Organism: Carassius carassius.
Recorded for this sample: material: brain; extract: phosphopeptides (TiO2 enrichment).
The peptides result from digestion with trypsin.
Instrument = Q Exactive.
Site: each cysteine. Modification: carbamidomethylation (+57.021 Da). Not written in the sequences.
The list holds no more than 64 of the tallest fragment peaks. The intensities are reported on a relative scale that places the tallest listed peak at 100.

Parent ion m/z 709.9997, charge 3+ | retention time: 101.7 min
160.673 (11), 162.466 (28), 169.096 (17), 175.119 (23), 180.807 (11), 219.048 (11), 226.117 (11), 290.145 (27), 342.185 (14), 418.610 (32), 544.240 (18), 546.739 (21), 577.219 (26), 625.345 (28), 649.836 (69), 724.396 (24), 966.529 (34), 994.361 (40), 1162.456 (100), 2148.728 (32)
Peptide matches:
#1 MPIPSVVIEPASSNEGDDDR (prob. 0.90)
Modified residues: none
Elemental formula: C88H142N24O35S
Calculated mass: 2126.9790 Da
Matched intensity: 58%
Bond coverage: 8 of 19
Order not fixed by the main ion series: M1-I3, P4-V6, I8-E9, P10-A11, S12-E15, G16-D18
What each peak is: 175.119 is y1, 290.145 is y2, 577.219 is y5, 994.361 is y9, 1162.456 is y11, 342.185 is b3, 625.345 is b6, 724.396 is b7, 966.529 is b9, 169.096 is PA internal